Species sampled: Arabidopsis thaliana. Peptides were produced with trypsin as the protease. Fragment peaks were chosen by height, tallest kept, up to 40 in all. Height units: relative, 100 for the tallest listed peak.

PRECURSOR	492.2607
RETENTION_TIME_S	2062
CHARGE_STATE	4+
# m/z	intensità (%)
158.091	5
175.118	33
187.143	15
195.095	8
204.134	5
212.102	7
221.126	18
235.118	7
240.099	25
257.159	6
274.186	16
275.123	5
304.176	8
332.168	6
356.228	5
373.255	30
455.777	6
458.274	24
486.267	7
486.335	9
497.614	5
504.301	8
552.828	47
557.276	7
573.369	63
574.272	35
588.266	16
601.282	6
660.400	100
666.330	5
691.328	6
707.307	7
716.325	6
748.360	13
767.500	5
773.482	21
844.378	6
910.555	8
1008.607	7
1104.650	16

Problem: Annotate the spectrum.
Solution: y1 = 175.118 | y2 = 274.186 | y3 = 373.255 | y4 = 486.335 | y5 = 573.369 | y6 = 660.400 | y7 = 773.482 | y8 = 910.555 | y8^2 = 455.777 | y9^2 = 504.301 | y10 = 1104.650 | y10^2 = 552.828 | b5 = 588.266 | y1-17 = 158.091 | y2-17 = 257.159 | y3-17 = 356.228 | b2-18 = 240.099 | b6-18 = 707.307 | internal-HP = 235.118 | internal-HH = 275.123 | internal-HPP = 332.168

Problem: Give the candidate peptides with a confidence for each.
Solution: EQTTQHHPPHISSLVVR
Reliability: firm

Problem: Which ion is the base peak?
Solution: Ion: y6. m/z: 660.400. Corresponds to the last 6 residues (SSLVVR), charge 1+.